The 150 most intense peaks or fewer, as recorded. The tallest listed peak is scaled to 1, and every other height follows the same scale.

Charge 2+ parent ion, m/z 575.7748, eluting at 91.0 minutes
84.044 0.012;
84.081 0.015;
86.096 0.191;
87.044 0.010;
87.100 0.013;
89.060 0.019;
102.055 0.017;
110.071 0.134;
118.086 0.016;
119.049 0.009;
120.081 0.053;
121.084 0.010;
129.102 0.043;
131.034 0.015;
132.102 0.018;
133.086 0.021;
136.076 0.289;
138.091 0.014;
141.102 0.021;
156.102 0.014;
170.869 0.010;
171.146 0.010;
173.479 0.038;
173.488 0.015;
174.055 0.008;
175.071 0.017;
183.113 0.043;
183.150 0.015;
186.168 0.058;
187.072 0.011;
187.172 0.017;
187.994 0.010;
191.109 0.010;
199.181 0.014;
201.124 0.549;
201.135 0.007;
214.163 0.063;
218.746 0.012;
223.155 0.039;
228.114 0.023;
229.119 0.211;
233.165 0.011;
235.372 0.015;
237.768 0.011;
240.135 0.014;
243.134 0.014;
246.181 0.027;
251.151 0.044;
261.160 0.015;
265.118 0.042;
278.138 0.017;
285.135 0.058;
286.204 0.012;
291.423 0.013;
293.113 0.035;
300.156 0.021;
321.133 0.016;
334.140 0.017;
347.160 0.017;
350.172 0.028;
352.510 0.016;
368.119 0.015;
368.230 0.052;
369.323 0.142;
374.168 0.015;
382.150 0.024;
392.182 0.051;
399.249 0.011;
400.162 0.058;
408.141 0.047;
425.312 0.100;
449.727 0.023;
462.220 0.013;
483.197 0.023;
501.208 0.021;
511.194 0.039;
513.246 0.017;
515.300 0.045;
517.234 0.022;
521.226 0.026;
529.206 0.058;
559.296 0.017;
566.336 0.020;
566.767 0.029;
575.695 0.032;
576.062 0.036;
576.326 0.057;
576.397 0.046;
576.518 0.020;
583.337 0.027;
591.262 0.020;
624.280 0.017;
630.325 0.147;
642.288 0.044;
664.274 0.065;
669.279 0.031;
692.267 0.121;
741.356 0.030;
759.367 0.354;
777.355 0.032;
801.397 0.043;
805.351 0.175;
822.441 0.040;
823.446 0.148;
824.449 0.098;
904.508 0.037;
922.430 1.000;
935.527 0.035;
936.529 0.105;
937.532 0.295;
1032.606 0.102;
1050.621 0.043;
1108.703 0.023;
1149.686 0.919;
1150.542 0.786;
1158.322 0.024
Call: DLYEDFHIV 99%
Modified residues: none
Elemental formula: C54H75N11O17
Calculated monoisotopic mass: 1149.5342 Da
Mass error: +0.7 ppm
Backbone bonds with an ion: 6 of 8
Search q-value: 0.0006
Taxon: Homo sapiens
Stretches of unproven order: D1-L2, H7-I8
Peak annotations: 84.044 = immonium E-H2O, 86.096 = immonium L/I, 87.100 = immonium L/I iso1, 102.055 = immonium E, 110.071 = immonium H, 118.086 = y1, 120.081 = immonium F, 121.084 = immonium F iso1, 136.076 = immonium Y, 201.124 = a2, 223.155 = HI-CO internal, 229.119 = b2, 251.151 = HI internal, 265.118 = YE-CO internal, 285.135 = FH internal, 293.113 = YE internal, 368.230 = y3, 374.168 = b3-H2O, 392.182 = b3, 400.162 = DFH internal, 408.141 = YED internal, 513.246 = DFHI internal, 515.300 = y4, 517.234 = b8++, 521.226 = b4, 529.206 = EDFH internal, 566.767 = precursor-H2O++, 630.325 = y5, 741.356 = y6-H2O, 759.367 = y6, 922.430 = y7, 1150.542 = precursor

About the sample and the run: Taxonomy: Homo sapiens. Sample details: run type: fraction series; strain: SK-N-MC expressing HLA-A*02:01; material: cells; health: Ewing sarcoma; treatment: untreated; extract: HLA class I peptides (bb7.2 immunoprecipitation); fraction: 2. Undigested sample; no protease applied. Run on Orbitrap Fusion.